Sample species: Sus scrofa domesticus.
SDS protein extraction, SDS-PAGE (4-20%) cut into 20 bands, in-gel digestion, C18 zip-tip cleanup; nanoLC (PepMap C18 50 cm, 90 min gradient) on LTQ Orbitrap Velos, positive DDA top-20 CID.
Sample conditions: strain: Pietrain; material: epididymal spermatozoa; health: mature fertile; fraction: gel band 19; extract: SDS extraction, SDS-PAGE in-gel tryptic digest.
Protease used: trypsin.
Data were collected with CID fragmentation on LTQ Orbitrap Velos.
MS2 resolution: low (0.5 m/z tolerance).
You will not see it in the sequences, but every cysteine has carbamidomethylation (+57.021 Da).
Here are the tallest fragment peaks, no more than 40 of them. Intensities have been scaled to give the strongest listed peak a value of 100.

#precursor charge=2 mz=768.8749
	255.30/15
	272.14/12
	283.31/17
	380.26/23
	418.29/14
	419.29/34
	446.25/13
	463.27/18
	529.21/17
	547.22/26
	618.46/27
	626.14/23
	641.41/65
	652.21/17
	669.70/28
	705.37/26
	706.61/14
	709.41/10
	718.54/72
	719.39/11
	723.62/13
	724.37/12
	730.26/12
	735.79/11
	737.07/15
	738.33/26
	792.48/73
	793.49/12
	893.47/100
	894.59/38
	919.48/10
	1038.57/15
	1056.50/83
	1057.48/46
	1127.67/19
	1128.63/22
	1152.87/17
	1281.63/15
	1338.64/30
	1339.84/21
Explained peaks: 272.14 (y2+); 419.29 (y3+); 463.27 (b6-H2O+); 547.22 (y4+); 618.46 (y5+); 641.41 (y12++); 705.37 (y6+); 709.41 (y14-H2O++); 718.54 (y14++); 792.48 (y7+); 793.49 (y7+ 13C); 893.47 (y8+); 894.59 (y8+ 13C); 919.48 (b10+); 1038.57 (y9-H2O+); 1056.50 (y9+); 1057.48 (y9+ 13C); 1127.67 (y10+); 1281.63 (y12+); 1338.64 (y13+); 1339.84 (y13+ 13C)
Leading candidate: TPGPGAYTSSAQFPR
Probability correct: 99%
Backbone bonds with an ion: 12 of 14; Observed mass: 1535.735 Da